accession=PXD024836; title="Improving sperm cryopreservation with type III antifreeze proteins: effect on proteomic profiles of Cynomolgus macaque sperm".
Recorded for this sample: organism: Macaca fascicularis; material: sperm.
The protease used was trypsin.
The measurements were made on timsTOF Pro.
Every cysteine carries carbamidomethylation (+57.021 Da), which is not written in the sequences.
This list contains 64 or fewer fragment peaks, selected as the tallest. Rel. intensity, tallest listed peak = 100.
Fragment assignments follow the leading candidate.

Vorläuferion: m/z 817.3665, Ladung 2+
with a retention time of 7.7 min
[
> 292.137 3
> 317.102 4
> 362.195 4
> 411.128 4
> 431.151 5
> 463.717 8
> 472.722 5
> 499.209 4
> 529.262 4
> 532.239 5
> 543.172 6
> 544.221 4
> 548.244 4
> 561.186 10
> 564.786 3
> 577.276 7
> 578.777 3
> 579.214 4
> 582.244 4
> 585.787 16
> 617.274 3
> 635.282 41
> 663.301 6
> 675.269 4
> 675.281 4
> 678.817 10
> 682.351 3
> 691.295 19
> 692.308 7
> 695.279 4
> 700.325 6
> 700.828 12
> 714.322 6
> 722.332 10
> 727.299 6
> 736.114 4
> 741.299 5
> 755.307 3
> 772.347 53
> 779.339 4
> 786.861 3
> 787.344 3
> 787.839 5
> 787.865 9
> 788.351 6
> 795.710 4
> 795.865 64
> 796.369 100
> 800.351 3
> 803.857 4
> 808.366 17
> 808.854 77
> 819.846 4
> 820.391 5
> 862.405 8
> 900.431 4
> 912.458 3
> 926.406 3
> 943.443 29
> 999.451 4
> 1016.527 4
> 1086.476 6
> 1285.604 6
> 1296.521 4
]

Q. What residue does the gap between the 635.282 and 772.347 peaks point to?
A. Taking the difference yields 137.065, in agreement with histidine (H), residue mass 137.059.

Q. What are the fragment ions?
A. 808.85 is parent-NH3++, 772.35 is y6, 635.28 is y5, 943.44 is y7, 691.30 is b6, 808.37 is parent-H2O++, 585.79 is y9++, 561.19 is b5-NH3, 862.41 is b7, 463.72 is y7-NH3++, 577.28 is y9-NH3++, 1086.48 is b9, 663.30 is a6, 1285.60 is y10, 700.33 is y11++, 431.15 is internal SNDN, 999.45 is b8, 617.27 is y5-H2O, 926.41 is y7-NH3, 755.31 is y6-NH3

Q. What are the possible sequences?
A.
- FSNDNIK(carb)HSQNMR [90%]

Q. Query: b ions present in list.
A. b6, b7, b8 and b9.